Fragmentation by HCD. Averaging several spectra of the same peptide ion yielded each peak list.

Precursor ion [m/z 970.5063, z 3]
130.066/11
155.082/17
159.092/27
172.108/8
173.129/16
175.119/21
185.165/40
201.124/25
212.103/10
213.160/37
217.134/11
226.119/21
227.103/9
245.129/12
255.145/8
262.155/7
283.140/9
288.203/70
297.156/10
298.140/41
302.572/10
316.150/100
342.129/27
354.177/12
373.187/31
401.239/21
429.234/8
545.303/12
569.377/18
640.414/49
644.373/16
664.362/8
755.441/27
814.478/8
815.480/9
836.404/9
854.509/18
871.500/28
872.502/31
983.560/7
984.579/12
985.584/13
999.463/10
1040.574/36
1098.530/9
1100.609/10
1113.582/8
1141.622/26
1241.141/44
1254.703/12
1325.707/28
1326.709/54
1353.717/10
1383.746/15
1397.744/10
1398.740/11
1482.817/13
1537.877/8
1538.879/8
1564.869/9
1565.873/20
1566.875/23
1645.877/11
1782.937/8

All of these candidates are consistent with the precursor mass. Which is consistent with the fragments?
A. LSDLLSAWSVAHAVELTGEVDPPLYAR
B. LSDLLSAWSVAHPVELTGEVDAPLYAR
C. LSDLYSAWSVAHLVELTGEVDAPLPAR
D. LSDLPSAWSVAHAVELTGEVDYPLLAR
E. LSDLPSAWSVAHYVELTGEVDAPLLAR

Answer: E
The b and y ion matches total 6 for A, 6 for B, 8 for C, 10 for D and 18 for E.

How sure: firm, 99%
Fragment annotation: y1 at 175.119 | y5 at 569.377 | y6 at 640.414 | y7 at 755.441 | y8 at 854.509 | y9 at 983.560 | y10 at 1040.574 | y11 at 1141.622 | y12 at 1254.703 | y13 at 1383.746 | y14 at 1482.817 | y15 at 1645.877 | y16 at 1782.937 | y20^2 at 1113.582 | y23^2 at 1241.141 | b2 at 201.124 | b3 at 316.150 | b4 at 429.234 | b3-H2O at 298.140 | a2 at 173.129 | a4 at 401.239 | internal WSV at 373.187 | immonium W at 159.092